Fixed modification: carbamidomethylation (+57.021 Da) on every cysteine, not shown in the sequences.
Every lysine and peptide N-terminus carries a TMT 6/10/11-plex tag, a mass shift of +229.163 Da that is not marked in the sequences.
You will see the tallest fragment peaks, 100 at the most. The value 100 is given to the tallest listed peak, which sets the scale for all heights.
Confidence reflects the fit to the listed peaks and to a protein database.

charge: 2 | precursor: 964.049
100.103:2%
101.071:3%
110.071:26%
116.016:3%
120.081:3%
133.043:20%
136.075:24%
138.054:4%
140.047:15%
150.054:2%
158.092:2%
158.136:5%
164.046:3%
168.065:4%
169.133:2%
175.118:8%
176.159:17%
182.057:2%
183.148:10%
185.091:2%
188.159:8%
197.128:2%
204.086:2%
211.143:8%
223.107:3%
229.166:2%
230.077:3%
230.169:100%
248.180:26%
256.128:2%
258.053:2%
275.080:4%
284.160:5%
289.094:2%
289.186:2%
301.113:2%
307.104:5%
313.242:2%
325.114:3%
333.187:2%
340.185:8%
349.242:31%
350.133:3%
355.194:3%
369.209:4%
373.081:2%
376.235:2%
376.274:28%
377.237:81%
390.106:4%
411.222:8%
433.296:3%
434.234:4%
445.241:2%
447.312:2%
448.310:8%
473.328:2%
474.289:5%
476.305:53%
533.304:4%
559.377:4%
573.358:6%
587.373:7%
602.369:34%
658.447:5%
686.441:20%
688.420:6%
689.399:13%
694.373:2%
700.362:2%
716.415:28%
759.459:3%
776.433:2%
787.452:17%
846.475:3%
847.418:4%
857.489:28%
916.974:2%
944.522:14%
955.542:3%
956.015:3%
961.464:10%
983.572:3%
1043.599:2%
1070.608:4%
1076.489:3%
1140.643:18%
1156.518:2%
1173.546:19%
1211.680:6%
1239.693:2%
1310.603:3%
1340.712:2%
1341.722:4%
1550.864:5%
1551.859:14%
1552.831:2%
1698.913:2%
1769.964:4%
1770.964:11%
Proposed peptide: FPLEAPVSPASPEK
Match probability: 0.99
PTMs: only the fixed ones
Molecular formula: C84[13C]8H145N17[15N]2O25
Calculated monoisotopic mass: 1926.0868 Da
Matched intensity: 51%
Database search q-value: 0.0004
Taxon: Nematostella vectensis
Observed mass: 1926.083 Da
Residues whose order the peaks leave open: P9-A10, P12-E13
Labelled peaks:
ion	m/z
y1	376.27
y3	602.37
y4	689.40
y6	857.49
y7	944.52
y8	1043.60
y9	1140.64
y10	1211.68
y11	1340.71
y13	1550.86
b1	377.24
b2	474.29
b3	587.37
b4	716.42
b5	787.45
b7	983.57
b8	1070.61
a1	349.24
a3	559.38
a4	688.42
a5	759.46
precursor-NH3(2+)	955.54
SPA internal	256.13
PVS internal	284.16
PLE internal	340.19
APVS internal	355.19
PLEA internal	411.22
imm(F)	120.08
intact tag	230.17

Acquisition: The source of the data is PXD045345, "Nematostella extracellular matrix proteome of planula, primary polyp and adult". Origin (species): Nematostella vectensis. Sample conditions: material: decellularized mesoglea (extracellular matrix). Cleavage enzyme: trypsin. For these measurements the instrument was Q Exactive.